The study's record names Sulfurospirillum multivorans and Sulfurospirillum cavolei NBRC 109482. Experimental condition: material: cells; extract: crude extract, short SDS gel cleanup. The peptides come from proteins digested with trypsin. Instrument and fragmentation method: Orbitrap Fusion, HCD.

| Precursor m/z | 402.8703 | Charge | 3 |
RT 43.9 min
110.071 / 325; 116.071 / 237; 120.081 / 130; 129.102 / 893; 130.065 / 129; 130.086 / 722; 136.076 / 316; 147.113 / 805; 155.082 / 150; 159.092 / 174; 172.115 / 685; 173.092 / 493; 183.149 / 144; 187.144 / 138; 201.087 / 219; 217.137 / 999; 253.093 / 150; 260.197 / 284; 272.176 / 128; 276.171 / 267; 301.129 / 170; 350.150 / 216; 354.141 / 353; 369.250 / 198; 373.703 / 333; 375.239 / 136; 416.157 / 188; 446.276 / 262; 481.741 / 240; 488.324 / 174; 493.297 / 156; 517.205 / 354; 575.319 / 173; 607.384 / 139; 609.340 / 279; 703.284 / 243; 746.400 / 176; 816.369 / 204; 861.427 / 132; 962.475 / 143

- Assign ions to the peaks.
  147.113: y1 +K; 260.197: y2 +I; 446.276: y3 +W; 609.340: y4 +Y; 746.400: y5 +H; 373.703: y5^2+; 861.427: y6 +D; 962.475: y7 +T; 481.741: y7^2+; 129.102: y1-H2O; 130.086: y1-NH3; 217.137: a2; 253.093: internal DH; 301.129: internal HY; 350.150: internal YW; 354.141: internal TDH; 416.157: internal DHY; 517.205: internal TDHY; 110.071: H immonium; 136.076: Y immonium; 159.092: W immonium

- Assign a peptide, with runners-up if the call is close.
  MITDHYWIK
Posterior probability: 0.99

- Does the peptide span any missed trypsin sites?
  There are none.

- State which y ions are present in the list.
  y1, y2, y3, y4, y5, y6 and y7.

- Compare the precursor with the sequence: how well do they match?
  m/z (calc) = 402.8707; error = -1.0 ppm.